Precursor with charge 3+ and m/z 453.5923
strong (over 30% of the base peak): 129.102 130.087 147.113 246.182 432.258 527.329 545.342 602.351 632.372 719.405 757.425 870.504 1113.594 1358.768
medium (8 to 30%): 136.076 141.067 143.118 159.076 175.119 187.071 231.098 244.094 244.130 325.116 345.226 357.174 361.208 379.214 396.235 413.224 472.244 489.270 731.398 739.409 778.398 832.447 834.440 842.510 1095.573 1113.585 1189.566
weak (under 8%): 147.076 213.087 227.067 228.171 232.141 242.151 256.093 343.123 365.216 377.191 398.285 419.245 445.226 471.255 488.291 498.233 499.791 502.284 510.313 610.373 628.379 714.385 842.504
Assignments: 147.113: y1, 246.182: y2, 361.208: y3, 489.270: y4, 602.351: y5, 731.398: y6, 832.447: y7, 398.285: b3, 527.329: b4, 628.379: b5, 757.425: b6, 379.214: b6^2, 870.504: b7, 499.791: b8^2, 1113.585: b9, 129.102: y1-18, 130.087: y1-17, 228.171: y2-18, 471.255: y4-18, 472.244: y4-17, 510.313: b4-17, 610.373: b5-18, 739.409: b6-18, 1095.573: b9-18, 842.510: a7, 1358.768: precursor
Peptide call: RKLETELQDVK
Estimated confidence: firm, 99%
Monoisotopic mass: 1357.7565 Da; Backbone bonds with an ion: 8 of 10; Neutral mass: 1357.755 Da; Residues whose order the peaks leave open: R1-L3

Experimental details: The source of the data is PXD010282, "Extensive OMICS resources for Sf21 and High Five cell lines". Organisms in this study: Spodoptera frugiperda and Trichoplusia ni. Conditions of this sample: strain: High Five; material: cells; extract: tryptic peptides, high pH reversed-phase prefractionated; method: MaxQuant Andromeda peak list, HCD FTMS. Proteins were subjected to digestion with trypsin. Fragment m/z values are singly charged equivalents where a charge could be assigned, and as recorded otherwise.